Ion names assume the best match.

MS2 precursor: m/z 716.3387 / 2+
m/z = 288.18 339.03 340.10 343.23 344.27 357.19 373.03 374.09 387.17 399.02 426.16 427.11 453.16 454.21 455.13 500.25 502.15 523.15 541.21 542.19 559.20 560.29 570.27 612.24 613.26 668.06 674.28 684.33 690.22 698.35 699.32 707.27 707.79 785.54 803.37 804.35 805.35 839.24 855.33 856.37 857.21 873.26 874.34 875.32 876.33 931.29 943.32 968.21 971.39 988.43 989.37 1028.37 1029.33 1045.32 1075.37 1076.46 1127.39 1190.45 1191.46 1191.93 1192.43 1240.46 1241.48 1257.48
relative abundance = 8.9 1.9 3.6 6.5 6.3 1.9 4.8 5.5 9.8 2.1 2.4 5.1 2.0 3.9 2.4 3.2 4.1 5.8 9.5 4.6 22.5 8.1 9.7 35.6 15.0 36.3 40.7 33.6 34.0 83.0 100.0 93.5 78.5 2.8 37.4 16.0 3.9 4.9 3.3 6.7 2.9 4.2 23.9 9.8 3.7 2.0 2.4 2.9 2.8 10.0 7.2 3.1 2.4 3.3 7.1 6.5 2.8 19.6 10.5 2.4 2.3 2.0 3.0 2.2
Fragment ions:
y2: 288.18
y3: 387.17
y4: 502.15
y5: 559.20
y6: 674.28
y7: 803.37
y8: 874.34
y9: 988.43
y10: 1075.37
y11: 1190.45
b3: 357.19
b8: 873.26
b10: 1045.32
b12: 1257.48
y9-NH3: 971.39
b3-H2O: 339.03
b3-NH3: 340.10
b4-H2O: 426.16
b4-NH3: 427.11
b8-H2O: 855.33
b10-NH3: 1028.37
b11-NH3: 1127.39
b12-NH3: 1240.46
b5-NH3 or y5-H2O: 541.21
prec-H2O++: 707.27
y5 isotope: 560.29
y7 isotope: 804.35
y8 isotope: 875.32
y9 isotope: 989.37
b10-NH3 isotope: 1029.33
y11 isotope: 1191.46
Assignment: QLDSNAEDGDVLR - 99%
Precursor error: -0.6 ppm; Matched intensity: 42%; Backbone bonds with an ion: 11 of 12; Neutral mass: 1430.663 Da; Residues whose order the peaks leave open: Q1-L2

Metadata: The origin of the sample is Saccharomyces cerevisiae. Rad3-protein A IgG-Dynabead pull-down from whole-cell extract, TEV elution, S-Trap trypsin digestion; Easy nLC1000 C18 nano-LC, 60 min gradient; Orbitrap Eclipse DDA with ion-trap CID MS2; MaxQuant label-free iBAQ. Experimental condition: material: Rad3-protein A immunoprecipitate (TFIIH) from whole-cell extract; medium: CSM minus leucine; extract: IgG pull-down, TEV elution, trypsin digest. The digest was prepared with trypsin. MS instrument: Orbitrap Eclipse. Fragments were measured at unit resolution, so match them within 0.5 m/z.